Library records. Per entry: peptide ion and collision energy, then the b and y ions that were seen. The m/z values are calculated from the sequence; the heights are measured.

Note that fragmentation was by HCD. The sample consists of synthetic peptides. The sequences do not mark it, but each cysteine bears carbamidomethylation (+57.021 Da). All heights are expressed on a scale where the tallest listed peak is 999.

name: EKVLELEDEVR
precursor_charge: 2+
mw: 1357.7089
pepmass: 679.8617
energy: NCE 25
peak_mz: [175.119, 258.145, 274.187, 357.213, 403.230, 470.297, 518.257, 599.340, 615.340, 647.299, 712.424, 760.384, 841.467, 889.426, 956.494, 1002.510, 1085.536, 1101.579, 1184.604]
height: [60, 220, 210, 579, 130, 180, 130, 130, 160, 290, 70, 569, 40, 659, 60, 999, 80, 779, 30]
ion: ["y1", "b2", "y2", "b3", "y3", "b4", "y4", "b5", "y10++", "y5", "b6", "y6", "b7", "y7", "b8", "y8", "b9", "y9", "b10"]

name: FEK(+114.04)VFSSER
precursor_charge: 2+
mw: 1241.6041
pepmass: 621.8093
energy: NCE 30
peak_mz: [175.119, 277.118, 304.162, 391.194, 478.226, 483.754, 519.256, 548.275, 618.325, 625.294, 724.362, 765.393, 966.500, 1095.543]
height: [90, 150, 30, 90, 340, 340, 340, 80, 130, 999, 829, 40, 460, 60]
ion: ["y1", "b2", "y2", "y3", "y4", "y7++", "b3", "y8++", "b4", "y5", "y6", "b5", "y7", "y8"]

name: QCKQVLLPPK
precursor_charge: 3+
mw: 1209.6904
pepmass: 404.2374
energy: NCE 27
peak_mz: [147.113, 171.113, 227.655, 244.166, 289.096, 322.663, 341.218, 379.205, 417.191, 435.747, 454.302, 541.823, 545.250, 567.386, 644.318, 666.455, 757.403]
height: [90, 30, 20, 260, 20, 20, 999, 30, 30, 20, 270, 20, 40, 70, 50, 20, 30]
ion: ["y1", "y3++", "y4++", "y2", "b2", "b5++", "y3", "b6++", "b3", "b7++", "y4", "y9++", "b4", "y5", "b5", "y6", "b6"]